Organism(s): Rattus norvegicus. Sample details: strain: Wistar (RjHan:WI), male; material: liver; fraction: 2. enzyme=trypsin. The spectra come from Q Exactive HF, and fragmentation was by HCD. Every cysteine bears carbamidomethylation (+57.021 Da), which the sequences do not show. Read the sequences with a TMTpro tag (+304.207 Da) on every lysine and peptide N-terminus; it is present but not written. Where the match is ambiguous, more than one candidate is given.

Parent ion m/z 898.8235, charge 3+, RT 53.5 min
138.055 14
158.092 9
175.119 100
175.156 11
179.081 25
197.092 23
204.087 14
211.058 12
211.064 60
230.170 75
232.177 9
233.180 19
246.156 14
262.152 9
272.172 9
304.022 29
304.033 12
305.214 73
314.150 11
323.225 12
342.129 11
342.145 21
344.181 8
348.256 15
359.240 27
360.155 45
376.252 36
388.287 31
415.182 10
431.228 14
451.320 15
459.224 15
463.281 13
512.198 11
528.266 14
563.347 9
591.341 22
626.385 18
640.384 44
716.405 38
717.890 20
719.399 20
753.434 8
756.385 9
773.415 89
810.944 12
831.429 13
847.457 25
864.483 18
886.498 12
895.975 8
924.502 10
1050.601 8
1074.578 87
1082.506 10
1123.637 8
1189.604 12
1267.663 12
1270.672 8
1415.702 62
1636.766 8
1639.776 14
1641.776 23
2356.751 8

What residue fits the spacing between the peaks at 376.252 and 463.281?
The difference is 87.029, which corresponds to serine (S), residue mass 87.032.

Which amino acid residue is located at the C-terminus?
The residue is arginine (R).

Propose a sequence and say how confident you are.
ASQQQKPEDSTIPSTELAR
Chance of being right: 99%
Other candidates: -

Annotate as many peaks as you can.
mz,ion
175.119,y1
773.415,y7
1074.578,y10
305.214,whole tag
1415.702,y13
640.384,b6++
376.252,b1
359.240,y3
847.457,b5
591.341,b3
719.399,b4
348.256,a1
246.156,y2
528.266,internal PSTEL
463.281,b2
886.498,y8
810.944,b9++
1189.604,y11
342.129,internal PED
924.502,y14++
415.182,internal PSTE
756.385,y7-NH3
563.347,a3
158.092,y1-NH3
344.181,internal TEL
753.434,b8++
895.975,b11-H2O++